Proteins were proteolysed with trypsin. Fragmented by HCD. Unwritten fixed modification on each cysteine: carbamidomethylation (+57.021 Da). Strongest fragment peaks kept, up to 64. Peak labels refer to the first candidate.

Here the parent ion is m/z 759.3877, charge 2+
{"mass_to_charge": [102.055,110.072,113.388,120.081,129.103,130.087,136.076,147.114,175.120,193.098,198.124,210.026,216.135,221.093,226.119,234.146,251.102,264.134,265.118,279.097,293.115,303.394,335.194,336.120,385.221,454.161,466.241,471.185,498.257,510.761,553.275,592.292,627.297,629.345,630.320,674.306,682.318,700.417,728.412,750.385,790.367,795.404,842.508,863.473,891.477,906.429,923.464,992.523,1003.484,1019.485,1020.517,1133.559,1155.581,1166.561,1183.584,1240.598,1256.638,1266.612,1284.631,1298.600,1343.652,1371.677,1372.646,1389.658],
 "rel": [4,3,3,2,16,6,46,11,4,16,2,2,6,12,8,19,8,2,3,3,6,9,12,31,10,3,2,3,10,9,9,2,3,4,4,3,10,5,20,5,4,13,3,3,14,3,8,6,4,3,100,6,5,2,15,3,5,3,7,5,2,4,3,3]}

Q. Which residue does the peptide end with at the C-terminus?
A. Lysine [K].

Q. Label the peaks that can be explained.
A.
  147.114 y1+ +K
  234.146 y2+ +S
  335.194 y3+ +T
  498.257 y4+ +Y
  627.297 y5+ +E
  790.367 y6+ +Y
  1133.559 y9+ +PFV
  385.221 b3+ +RVE
  629.345 b5+ +PF
  728.412 b6+ +V
  891.477 b7+ +Y
  1020.517 b8+ +E
  510.761 b8++
  1183.584 b9+ +Y
  592.292 b9++
  1284.631 b10+ +T
  1371.677 b11+ +S
  129.103 y1-H2O+
  130.087 y1-NH3+
  216.135 y2-H2O+
  1019.485 y8-NH3+
  1343.652 y11-H2O+
  1003.484 b8-NH3+
  1166.561 b9-NH3+
  1266.612 b10-H2O+
  700.417 a6+
  992.523 a8+
  1256.638 a10+
  750.385 prec-H2O++
  265.118 internal YT
  293.115 internal YE
  102.055 imm E
  120.081 imm F
  136.076 imm Y

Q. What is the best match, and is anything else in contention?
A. RVEPFVYEYTSK (prob. 99%)
Probable co-eluting peptide: GYDYPQLESYQR, charge 2, m/z 759.85; its peaks: y1+ 175.120, b2+ 221.093, b3+ 336.120, y3+ 466.241, y4+ 553.275, y5+ 682.318, y6+ 795.404, y7+ 923.464, y10+ 1298.600